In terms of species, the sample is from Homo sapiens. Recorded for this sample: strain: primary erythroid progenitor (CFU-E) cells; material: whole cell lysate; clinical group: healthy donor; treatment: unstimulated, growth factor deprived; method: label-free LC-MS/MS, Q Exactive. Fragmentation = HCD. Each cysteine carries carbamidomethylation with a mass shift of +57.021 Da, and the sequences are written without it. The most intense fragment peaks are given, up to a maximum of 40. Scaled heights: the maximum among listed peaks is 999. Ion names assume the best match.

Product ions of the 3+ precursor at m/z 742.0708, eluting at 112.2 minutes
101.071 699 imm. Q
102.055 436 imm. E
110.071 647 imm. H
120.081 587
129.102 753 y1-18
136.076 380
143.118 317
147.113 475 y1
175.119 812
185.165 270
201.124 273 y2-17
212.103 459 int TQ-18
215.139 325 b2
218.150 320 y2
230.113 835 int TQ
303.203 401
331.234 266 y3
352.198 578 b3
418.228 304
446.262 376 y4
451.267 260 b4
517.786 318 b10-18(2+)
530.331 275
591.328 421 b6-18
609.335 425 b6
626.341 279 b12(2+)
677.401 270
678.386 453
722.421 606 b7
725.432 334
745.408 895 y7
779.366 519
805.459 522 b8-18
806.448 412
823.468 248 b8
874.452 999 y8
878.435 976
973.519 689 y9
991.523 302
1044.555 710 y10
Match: TLHVSALTQTQAVEGEIDLAK 90%
Modifications: none
Elemental formula: C96H162N26O34
Calculated mass: 2223.1747 Da
Matched intensity: 66%